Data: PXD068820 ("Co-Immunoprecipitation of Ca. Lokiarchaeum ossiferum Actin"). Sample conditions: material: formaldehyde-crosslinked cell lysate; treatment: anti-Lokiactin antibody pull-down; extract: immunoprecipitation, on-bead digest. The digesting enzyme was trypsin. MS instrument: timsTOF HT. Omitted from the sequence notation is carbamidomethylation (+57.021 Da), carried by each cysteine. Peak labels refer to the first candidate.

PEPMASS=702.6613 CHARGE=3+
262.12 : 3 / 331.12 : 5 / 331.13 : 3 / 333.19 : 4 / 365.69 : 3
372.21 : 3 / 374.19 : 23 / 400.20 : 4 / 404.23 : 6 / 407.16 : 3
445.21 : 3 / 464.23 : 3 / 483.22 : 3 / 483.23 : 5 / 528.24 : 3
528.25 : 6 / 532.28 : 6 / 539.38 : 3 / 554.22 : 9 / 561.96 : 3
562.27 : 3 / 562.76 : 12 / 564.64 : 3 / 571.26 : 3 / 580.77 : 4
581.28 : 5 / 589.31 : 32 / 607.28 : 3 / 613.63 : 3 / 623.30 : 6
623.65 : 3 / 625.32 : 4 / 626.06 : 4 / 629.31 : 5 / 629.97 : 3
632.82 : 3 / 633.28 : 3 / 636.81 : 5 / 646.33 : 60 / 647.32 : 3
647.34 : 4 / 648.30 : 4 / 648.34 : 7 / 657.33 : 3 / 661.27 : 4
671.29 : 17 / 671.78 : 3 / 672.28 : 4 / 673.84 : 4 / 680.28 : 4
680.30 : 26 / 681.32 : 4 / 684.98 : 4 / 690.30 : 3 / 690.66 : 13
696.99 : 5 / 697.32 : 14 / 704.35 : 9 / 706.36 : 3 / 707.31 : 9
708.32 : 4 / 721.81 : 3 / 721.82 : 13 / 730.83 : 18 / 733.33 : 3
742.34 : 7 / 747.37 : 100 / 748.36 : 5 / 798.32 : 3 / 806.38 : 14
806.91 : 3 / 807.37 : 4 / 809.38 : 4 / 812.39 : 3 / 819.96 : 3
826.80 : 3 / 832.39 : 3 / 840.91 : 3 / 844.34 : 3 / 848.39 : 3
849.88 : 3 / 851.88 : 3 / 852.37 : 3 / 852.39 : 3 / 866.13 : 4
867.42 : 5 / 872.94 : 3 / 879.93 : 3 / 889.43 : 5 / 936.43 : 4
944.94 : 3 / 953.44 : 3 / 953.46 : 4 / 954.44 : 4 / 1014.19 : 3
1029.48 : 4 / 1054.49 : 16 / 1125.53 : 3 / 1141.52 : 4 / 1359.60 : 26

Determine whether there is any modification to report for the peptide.
Yes, dioxidation on W11.

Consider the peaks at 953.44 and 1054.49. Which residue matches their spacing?
With a residue mass of 101.05, threonine (T) matches the gap of 101.05.

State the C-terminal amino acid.
Arginine (R).

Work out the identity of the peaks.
{"y3+ +ASR": 333.19, "y4+ +A": 404.23, "y6+ +GA": 532.28, "y7+ +G": 589.31, "y8+ +G": 646.33, "y9+ +T": 747.37, "y9++": 374.19, "y10++ +W(diox)": 483.23, "y16++": 806.91, "b3+ +SDQ": 331.13, "b6+ +YGR": 707.31, "b7+ +V": 806.38, "b8+ +F": 953.44, "b9+ +T": 1054.49, "b10+ +S": 1141.52, "b10++": 571.26, "b11+ +W(diox)": 1359.60, "b11++": 680.30, "b12++ +T": 730.83, "b16++": 851.88, "y8-NH3+": 629.31, "b6-NH3+": 690.30, "b8-NH3+": 936.43, "b10-H2O++": 562.27, "b10-NH3++": 562.76, "b11-H2O++": 671.29, "b11-NH3++": 671.78, "b12-H2O++": 721.82, "b15-H2O++": 807.37, "prec-NH3+++": 696.99, "DQY internal": 407.16, "FTSW(diox) internal": 554.22, "b11-NH3++ M+1": 672.28}

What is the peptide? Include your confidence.
#1 SDQYGRVFTSW(diox)TGGGAAASR - 90%